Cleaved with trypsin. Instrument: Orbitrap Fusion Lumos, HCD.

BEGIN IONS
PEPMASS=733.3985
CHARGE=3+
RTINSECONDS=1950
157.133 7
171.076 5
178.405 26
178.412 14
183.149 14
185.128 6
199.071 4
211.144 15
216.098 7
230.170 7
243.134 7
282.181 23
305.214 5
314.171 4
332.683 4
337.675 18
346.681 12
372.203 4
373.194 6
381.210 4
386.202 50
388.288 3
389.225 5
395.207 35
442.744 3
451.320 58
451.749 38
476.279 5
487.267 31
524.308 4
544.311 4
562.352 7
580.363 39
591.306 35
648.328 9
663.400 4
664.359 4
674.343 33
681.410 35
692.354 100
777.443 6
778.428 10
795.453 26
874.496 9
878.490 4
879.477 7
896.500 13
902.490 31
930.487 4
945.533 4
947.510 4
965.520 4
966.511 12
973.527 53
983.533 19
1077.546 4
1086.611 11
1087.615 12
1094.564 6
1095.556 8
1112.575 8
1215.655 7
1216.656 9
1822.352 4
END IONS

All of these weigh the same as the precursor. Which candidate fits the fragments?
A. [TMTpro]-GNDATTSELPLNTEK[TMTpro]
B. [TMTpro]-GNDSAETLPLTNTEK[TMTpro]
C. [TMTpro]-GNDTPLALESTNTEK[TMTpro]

Select C ([TMTpro]-GNDTPLALESTNTEK[TMTpro]). The counts of b and y ions that match are 6 for A, 7 for B and 14 for C.

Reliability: confident
Fragment matches: 157.133 (int LA-CO); 183.149 (int PL-CO); 185.128 (int LA); 211.144 (int PL); 216.098 (int TN); 243.134 (int LE); 282.181 (int PLA); 305.214 (whole tag); 314.171 (int ALE); 389.225 (y4-H2O++); 451.320 (y1+); 476.279 (b2+); 524.308 (int PLALE); 562.352 (y2-H2O+); 580.363 (y2+); 591.306 (b3+); 663.400 (y3-H2O+); 664.359 (a4+); 674.343 (b4-H2O+); 681.410 (y3+); 692.354 (b4+); 777.443 (y4-H2O+); 778.428 (y4-NH3+); 795.453 (y4+); 874.496 (a6+); 878.490 (y5-H2O+); 879.477 (y5-NH3+); 896.500 (y5+); 902.490 (b6+); 945.533 (a7+); 965.520 (y6-H2O+); 966.511 (y6-NH3+); 973.527 (b7+); 983.533 (y6+); 1086.611 (b8+); 1087.615 (b8+ 13C); 1094.564 (y7-H2O+); 1095.556 (y7-NH3+); 1112.575 (y7+); 1215.655 (b9+); 1216.656 (b9+ 13C)